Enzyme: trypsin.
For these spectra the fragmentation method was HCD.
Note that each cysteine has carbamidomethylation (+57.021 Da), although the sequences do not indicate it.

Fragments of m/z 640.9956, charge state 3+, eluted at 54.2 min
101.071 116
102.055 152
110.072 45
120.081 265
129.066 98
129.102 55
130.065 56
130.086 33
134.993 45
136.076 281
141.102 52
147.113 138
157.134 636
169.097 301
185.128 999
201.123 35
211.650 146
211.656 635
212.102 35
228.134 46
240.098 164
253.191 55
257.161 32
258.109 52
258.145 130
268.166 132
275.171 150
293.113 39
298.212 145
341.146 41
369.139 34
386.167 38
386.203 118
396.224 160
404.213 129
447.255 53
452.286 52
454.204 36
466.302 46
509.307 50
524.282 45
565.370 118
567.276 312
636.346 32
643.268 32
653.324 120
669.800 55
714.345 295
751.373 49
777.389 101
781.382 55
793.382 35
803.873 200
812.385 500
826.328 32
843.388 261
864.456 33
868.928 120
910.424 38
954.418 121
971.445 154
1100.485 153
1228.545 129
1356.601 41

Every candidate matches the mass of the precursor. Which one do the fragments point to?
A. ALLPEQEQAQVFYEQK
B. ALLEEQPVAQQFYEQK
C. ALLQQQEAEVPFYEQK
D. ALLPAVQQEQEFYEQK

Result: D, ALLPAVQQEQEFYEQK. The b and y ions that match come to 9 for A, 9 for B, 9 for C and 16 for D.

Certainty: confident, 99%
Fragment matches: 185.128 b2, 157.134 a2, 812.385 y13++, 567.276 y4, 169.097 int. PA, 714.345 y5, 136.076 imm Y, 120.081 imm F, 843.388 y6, 803.873 y13-NH3++, 240.098 int. QE-H2O, 396.224 int. PAVQ, 971.445 y7, 1100.485 y8, 102.055 imm E, 275.171 y2, 298.212 b3, 147.113 y1, 268.166 int. PAV, 258.145 y2-NH3, 404.213 y3, 1228.545 y9, 954.418 y7-NH3, 653.324 int. PAVQQE, 868.928 y14++, 386.203 y3-H2O, 565.370 b6, 101.071 imm Q, 669.800 y10-H2O++, 129.102 y1-H2O, 141.102 int. PA-CO, 258.109 int. QE, 228.134 int. VQ, 466.302 b5, 524.282 int. PAVQQ, 1356.601 y10, 293.113 int. YE, 386.167 int. QQE, 130.086 y1-NH3, 257.161 y2-H2O